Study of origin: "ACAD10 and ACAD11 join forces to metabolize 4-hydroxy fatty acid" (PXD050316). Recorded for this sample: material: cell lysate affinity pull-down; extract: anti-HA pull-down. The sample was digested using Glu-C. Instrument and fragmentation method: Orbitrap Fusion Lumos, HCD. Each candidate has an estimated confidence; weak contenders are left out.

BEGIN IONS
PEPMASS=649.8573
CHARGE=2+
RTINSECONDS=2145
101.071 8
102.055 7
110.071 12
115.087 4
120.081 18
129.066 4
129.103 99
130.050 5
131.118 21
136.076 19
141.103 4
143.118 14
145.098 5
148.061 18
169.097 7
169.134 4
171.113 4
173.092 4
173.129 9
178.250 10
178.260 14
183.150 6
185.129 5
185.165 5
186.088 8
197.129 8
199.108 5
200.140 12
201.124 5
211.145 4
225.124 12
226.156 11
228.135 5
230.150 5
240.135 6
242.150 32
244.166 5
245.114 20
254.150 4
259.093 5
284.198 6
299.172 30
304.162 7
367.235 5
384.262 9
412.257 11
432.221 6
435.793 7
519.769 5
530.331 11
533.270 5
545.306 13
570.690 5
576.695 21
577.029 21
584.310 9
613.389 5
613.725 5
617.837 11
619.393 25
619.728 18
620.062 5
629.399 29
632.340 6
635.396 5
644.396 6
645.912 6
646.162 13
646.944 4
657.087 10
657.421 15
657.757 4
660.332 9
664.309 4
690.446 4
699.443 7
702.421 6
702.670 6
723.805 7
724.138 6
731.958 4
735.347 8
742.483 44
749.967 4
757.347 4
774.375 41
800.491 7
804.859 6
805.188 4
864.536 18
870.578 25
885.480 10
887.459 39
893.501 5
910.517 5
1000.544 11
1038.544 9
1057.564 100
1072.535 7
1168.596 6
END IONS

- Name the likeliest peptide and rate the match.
  - LQGLINDLQRE, 99%

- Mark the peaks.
  101.071	immonium Q
102.055	immonium E
130.050	y1-H2O
148.061	y1
225.124	b2-NH3
242.150	b2
284.198	GLI internal
299.172	b3
304.162	y2
384.262	a4
412.257	b4
432.221	y3
545.306	y4
584.310	y10-H2O(2+)
660.332	y5
757.347	y6-NH3
774.375	y6
887.459	y7
1000.544	y8
1057.564	y9
1168.596	y10-NH3

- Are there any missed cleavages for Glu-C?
  There are none.

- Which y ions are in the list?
  y1, y2, y3, y4, y5, y6, y7, y8 and y9.

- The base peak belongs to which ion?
  At m/z 1057.564 the ion is y9, which denotes the last 9 residues (GLINDLQRE), charge 1+.